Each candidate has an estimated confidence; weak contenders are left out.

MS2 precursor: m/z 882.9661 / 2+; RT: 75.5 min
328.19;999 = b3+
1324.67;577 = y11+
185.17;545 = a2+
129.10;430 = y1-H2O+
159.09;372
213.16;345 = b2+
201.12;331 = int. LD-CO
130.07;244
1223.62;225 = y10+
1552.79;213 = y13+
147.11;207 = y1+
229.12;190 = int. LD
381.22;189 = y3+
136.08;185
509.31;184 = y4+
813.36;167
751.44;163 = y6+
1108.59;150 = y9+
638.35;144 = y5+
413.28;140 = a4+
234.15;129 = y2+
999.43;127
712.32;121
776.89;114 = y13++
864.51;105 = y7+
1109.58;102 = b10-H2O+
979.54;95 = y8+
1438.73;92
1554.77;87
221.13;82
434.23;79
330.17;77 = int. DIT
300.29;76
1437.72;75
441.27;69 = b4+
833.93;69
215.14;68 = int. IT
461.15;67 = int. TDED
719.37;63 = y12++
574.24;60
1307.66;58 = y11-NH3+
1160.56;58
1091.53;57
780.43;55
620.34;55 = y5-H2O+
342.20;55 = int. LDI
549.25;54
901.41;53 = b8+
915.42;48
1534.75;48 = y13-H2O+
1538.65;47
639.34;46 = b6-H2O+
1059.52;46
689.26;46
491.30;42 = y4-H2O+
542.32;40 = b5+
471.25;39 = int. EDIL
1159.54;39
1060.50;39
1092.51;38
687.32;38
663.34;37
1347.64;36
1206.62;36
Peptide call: VLDITDEDILEKFSK
P(correct): 99%
Mods: none
Monoisotopic mass: 1763.9193 Da
Cleavages seen: 13 of 14
Source protein: 60S acidic ribosomal protein P0 (PF3D7_1130200, Q8II61)
Taxon: Plasmodium falciparum
Stretches of unproven order: V1-L2

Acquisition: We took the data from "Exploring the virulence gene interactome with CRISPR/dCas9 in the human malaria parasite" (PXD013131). Taxonomy: Plasmodium falciparum 3D7. Sample details: strain: 3D7. Peptides were generated by digestion with trypsin. The mass spectrometer used was Q Exactive HF-X, with HCD as the fragmentation method.